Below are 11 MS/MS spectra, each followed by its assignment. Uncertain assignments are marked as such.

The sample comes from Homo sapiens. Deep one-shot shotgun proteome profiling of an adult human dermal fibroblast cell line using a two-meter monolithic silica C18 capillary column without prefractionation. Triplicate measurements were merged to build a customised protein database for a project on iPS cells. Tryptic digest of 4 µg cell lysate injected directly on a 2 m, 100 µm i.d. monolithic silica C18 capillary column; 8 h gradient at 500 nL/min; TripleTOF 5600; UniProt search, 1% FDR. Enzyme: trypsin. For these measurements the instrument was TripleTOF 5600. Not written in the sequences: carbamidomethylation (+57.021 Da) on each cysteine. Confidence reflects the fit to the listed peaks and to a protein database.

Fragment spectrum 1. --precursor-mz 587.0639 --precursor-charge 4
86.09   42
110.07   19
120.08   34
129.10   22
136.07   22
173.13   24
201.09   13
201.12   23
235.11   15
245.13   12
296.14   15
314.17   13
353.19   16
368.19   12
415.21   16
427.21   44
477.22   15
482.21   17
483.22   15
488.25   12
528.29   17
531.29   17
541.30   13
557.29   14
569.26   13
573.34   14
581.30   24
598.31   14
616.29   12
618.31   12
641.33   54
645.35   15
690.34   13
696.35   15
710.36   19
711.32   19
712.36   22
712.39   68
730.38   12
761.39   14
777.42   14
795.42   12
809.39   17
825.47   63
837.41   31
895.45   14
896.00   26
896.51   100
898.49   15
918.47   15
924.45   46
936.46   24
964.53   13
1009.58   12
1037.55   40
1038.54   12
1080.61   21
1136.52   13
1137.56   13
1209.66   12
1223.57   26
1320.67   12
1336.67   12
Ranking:
#1 LSFAHPPSAEVEAIALATLHDR [0.90]
Monoisotopic mass: 2344.2175 Da | Intensity explained: 33% | Bond coverage: 8 of 21 | Species: Homo sapiens
Peak identities:
86.09   42 Imm-L/I
110.07   19 ?
120.08   34 Imm-F
129.10   22 ?
136.07   22 ?
173.13   24 a2+
201.09   13 ?
201.12   23 b2+
235.11   15 ?
245.13   12 ?
296.14   15 ?
314.17   13 internal-EAI
353.19   16 ?
368.19   12 ?
415.21   16 ?
427.21   44 y3+
477.22   15 ?
482.21   17 ?
483.22   15 ?
488.25   12 ?
528.29   17 ?
531.29   17 ?
541.30   13 ?
557.29   14 ?
569.26   13 ?
573.34   14 ?
581.30   24 ?
598.31   14 ?
616.29   12 ?
618.31   12 ?
641.33   54 y5+
645.35   15 ?
690.34   13 ?
696.35   15 ?
710.36   19 ?
711.32   19 ?
712.36   22 ?
712.39   68 ?
730.38   12 ?
761.39   14 ?
777.42   14 ?
795.42   12 ?
809.39   17 ?
825.47   63 y7+
837.41   31 ?
895.45   14 ?
896.00   26 ?
896.51   100 y8+
898.49   15 ?
918.47   15 ?
924.45   46 ?
936.46   24 ?
964.53   13 ?
1009.58   12 y9+
1037.55   40 ?
1038.54   12 ?
1080.61   21 y10+
1136.52   13 ?
1137.56   13 ?
1209.66   12 y11+
1223.57   26 ?
1320.67   12 ?
1336.67   12 b13+

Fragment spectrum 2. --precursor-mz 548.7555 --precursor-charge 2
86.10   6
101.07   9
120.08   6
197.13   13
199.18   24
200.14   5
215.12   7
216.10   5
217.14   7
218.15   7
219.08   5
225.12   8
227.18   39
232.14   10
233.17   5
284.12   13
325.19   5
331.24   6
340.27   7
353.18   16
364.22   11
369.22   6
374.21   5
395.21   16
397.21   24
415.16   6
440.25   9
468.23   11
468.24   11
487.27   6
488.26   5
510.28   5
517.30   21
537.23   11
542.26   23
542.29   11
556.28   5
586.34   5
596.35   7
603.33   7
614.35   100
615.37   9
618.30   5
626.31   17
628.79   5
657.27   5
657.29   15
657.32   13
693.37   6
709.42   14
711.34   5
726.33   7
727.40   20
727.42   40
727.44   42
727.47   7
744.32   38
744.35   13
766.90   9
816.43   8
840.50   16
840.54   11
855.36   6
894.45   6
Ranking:
#1 [Gln->pyro-Glu]-QLQSDFYGR [0.99]
Monoisotopic mass: 1095.4985 Da | Intensity explained: 19% | Bond coverage: 5 of 8 | Species: Homo sapiens
Peak identities:
86.10   6 Imm-L/I
101.07   9 ?
120.08   6 Imm-F
197.13   13 a2+
199.18   24 ?
200.14   5 ?
215.12   7 ?
216.10   5 ?
217.14   7 ?
218.15   7 ?
219.08   5 ?
225.12   8 b2+
227.18   39 ?
232.14   10 y2+
233.17   5 ?
284.12   13 ?
325.19   5 ?
331.24   6 ?
340.27   7 ?
353.18   16 b3+
364.22   11 ?
369.22   6 ?
374.21   5 ?
395.21   16 ?
397.21   24 ?
415.16   6 ?
440.25   9 ?
468.23   11 ?
468.24   11 ?
487.27   6 ?
488.26   5 ?
510.28   5 ?
517.30   21 ?
537.23   11 b5-H2O+
542.26   23 y4+
542.29   11 ?
556.28   5 ?
586.34   5 ?
596.35   7 ?
603.33   7 ?
614.35   100 ?
615.37   9 ?
618.30   5 ?
626.31   17 ?
628.79   5 ?
657.27   5 ?
657.29   15 y5+
657.32   13 ?
693.37   6 ?
709.42   14 ?
711.34   5 ?
726.33   7 y6-H2O+
727.40   20 ?
727.42   40 ?
727.44   42 ?
727.47   7 ?
744.32   38 y6+
744.35   13 ?
766.90   9 ?
816.43   8 ?
840.50   16 ?
840.54   11 ?
855.36   6 y7-NH3+
894.45   6 ?

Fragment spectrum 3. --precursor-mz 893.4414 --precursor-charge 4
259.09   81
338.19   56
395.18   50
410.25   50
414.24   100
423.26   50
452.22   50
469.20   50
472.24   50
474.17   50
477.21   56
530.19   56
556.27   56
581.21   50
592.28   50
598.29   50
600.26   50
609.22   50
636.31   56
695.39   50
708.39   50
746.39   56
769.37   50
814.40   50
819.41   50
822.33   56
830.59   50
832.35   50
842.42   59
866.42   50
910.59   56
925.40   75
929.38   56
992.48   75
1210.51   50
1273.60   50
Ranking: unknown

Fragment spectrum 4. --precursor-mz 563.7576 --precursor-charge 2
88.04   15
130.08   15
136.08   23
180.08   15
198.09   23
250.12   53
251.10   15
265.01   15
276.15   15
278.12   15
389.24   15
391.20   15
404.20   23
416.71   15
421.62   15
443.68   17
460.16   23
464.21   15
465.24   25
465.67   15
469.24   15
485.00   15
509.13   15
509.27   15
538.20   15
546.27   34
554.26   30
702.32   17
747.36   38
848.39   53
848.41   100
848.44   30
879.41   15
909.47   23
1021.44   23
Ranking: not identified

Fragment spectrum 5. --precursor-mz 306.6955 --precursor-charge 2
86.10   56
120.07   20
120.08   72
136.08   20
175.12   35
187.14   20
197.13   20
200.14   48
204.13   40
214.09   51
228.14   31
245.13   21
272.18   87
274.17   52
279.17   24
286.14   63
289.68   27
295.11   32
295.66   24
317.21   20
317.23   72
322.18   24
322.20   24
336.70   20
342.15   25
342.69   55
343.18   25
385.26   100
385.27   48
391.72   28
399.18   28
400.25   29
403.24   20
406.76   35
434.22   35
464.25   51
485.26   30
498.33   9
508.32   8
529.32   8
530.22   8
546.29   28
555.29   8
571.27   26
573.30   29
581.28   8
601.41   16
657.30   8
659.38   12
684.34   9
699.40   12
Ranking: no peptide assigned

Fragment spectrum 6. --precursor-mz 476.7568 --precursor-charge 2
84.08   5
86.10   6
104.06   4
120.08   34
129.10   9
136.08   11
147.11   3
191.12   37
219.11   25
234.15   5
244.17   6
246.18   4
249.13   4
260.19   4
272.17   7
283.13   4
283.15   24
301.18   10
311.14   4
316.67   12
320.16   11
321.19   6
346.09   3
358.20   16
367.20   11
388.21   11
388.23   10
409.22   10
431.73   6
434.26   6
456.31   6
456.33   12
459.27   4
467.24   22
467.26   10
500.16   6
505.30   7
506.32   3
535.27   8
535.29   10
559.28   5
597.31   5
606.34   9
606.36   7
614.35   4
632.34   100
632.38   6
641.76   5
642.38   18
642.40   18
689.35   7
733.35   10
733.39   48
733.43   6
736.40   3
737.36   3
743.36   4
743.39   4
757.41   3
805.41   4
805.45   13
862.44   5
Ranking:
#1 FYGEPVIK [0.70]
Peak identities:
84.08   5 ?
86.10   6 Imm-L/I
104.06   4 ?
120.08   34 Imm-F
129.10   9 ?
136.08   11 Imm-Y
147.11   3 y1+
191.12   37 ?
219.11   25 ?
234.15   5 ?
244.17   6 ?
246.18   4 ?
249.13   4 ?
260.19   4 y2+
272.17   7 ?
283.13   4 ?
283.15   24 a2+
301.18   10 ?
311.14   4 b2+
316.67   12 ?
320.16   11 ?
321.19   6 ?
346.09   3 ?
358.20   16 ?
367.20   11 ?
388.21   11 ?
388.23   10 ?
409.22   10 ?
431.73   6 ?
434.26   6 ?
456.31   6 y4+
456.33   12 ?
459.27   4 ?
467.24   22 ?
467.26   10 ?
500.16   6 ?
505.30   7 ?
506.32   3 ?
535.27   8 ?
535.29   10 ?
559.28   5 ?
597.31   5 ?
606.34   9 ?
606.36   7 ?
614.35   4 ?
632.34   100 ?
632.38   6 ?
641.76   5 ?
642.38   18 y6+
642.40   18 ?
689.35   7 ?
733.35   10 ?
733.39   48 ?
733.43   6 ?
736.40   3 ?
737.36   3 ?
743.36   4 ?
743.39   4 ?
757.41   3 ?
805.41   4 ?
805.45   13 y7+
862.44   5 ?

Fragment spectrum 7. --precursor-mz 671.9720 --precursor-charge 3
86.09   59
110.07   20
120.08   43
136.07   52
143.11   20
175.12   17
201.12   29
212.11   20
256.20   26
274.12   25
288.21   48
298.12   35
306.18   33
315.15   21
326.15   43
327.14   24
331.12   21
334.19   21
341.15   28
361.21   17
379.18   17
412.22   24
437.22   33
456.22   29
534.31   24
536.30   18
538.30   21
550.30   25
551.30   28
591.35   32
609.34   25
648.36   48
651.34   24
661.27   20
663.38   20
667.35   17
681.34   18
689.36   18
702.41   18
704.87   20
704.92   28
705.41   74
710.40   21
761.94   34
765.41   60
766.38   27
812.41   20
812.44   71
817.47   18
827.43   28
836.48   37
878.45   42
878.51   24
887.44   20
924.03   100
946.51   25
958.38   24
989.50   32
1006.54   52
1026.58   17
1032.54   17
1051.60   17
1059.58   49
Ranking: unassigned

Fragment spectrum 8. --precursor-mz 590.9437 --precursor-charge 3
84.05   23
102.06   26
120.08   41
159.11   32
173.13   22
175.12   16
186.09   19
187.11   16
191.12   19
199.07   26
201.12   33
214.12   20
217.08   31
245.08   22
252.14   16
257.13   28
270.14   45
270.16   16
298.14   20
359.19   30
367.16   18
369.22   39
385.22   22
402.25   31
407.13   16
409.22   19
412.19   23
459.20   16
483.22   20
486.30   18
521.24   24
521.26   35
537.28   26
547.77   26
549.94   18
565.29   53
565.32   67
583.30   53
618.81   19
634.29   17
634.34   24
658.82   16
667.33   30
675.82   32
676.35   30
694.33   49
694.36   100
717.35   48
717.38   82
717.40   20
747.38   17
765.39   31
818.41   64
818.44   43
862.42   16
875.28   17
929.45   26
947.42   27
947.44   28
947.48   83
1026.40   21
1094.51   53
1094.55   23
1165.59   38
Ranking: not identified

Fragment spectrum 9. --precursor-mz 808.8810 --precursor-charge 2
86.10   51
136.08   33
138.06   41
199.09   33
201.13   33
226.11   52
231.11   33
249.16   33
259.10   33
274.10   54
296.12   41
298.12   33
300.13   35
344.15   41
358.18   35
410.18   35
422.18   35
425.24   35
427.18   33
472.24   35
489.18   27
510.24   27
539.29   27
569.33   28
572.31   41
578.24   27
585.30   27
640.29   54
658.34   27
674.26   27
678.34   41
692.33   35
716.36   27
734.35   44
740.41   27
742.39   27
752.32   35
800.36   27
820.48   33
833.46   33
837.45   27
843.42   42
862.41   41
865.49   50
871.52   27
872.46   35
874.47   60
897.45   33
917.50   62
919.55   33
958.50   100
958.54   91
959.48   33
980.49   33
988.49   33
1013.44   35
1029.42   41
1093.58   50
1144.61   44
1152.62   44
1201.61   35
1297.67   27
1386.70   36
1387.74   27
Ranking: not identified

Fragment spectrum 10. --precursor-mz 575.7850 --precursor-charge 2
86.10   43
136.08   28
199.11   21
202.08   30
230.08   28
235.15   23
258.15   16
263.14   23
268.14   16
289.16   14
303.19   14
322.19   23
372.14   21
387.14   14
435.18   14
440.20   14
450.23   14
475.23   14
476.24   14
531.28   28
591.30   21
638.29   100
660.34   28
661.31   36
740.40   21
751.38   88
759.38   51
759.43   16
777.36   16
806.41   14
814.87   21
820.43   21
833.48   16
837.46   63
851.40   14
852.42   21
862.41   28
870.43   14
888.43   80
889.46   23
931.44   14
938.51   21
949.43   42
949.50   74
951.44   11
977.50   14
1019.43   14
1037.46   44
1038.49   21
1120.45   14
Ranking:
#1 YVNLDAWNR [0.35]
Peak identities:
86.10   43 ?
136.08   28 Imm-Y
199.11   21 ?
202.08   30 ?
230.08   28 ?
235.15   23 a2+
258.15   16 ?
263.14   23 b2+
268.14   16 ?
289.16   14 y2+
303.19   14 ?
322.19   23 ?
372.14   21 ?
387.14   14 ?
435.18   14 ?
440.20   14 ?
450.23   14 ?
475.23   14 y3+
476.24   14 ?
531.28   28 ?
591.30   21 ?
638.29   100 ?
660.34   28 ?
661.31   36 y5+
740.40   21 ?
751.38   88 ?
759.38   51 ?
759.43   16 ?
777.36   16 ?
806.41   14 ?
814.87   21 ?
820.43   21 ?
833.48   16 ?
837.46   63 ?
851.40   14 ?
852.42   21 ?
862.41   28 b7+
870.43   14 y7-H2O+
888.43   80 y7+
889.46   23 ?
931.44   14 ?
938.51   21 ?
949.43   42 ?
949.50   74 ?
951.44   11 ?
977.50   14 ?
1019.43   14 ?
1037.46   44 ?
1038.49   21 ?
1120.45   14 ?

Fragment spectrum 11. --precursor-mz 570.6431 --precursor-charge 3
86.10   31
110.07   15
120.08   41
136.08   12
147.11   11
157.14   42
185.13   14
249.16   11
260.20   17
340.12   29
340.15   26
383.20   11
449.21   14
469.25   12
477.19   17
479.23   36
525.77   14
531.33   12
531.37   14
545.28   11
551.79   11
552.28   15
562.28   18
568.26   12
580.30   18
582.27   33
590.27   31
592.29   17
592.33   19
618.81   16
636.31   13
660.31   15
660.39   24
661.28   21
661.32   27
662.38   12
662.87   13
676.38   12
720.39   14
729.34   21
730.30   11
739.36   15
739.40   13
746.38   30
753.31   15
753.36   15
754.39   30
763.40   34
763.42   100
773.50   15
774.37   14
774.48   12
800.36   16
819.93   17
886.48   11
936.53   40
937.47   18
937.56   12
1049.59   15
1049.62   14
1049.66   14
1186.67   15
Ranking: unassigned